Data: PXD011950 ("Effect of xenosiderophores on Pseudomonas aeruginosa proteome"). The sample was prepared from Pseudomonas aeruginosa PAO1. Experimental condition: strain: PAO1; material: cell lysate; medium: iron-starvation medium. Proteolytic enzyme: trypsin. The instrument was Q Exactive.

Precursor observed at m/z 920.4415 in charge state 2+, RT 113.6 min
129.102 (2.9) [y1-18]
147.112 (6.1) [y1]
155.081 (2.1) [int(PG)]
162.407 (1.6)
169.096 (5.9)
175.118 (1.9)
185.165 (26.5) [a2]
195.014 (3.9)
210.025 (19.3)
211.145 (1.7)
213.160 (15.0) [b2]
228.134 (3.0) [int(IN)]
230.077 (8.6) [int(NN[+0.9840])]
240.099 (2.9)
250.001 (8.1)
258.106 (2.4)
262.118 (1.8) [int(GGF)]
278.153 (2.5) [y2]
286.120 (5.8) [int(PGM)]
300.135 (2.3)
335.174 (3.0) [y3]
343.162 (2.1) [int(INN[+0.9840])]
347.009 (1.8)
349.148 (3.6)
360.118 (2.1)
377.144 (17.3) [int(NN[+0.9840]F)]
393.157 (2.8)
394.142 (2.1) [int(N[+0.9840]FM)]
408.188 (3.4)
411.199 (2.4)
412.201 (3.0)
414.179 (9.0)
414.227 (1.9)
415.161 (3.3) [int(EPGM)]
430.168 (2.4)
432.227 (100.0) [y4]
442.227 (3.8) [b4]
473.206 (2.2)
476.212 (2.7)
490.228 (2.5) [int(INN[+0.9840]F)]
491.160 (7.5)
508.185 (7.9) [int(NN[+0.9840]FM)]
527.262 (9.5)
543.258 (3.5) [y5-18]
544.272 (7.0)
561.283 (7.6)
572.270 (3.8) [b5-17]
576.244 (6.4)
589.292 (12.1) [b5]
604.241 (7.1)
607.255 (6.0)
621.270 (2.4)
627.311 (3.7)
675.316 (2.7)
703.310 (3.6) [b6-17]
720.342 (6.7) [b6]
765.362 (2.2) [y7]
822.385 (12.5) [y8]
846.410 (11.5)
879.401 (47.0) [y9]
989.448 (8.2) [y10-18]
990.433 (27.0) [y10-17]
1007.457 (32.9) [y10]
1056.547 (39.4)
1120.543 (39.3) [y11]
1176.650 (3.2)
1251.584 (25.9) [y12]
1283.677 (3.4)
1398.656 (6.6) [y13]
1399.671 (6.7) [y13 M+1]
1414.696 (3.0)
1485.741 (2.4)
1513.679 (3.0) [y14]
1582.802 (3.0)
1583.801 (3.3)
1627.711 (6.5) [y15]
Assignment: VINN[+0.9840]FMIQGGGFEPGMK
P(correct): 0.80
Could also be: VIN[+0.9840]NFMIQGGGFEPGMK [0.20]
Same sequence; the site is what is uncertain.
Protein match: Peptidyl-prolyl cis-trans isomerase (ppiB, Q9I2U9)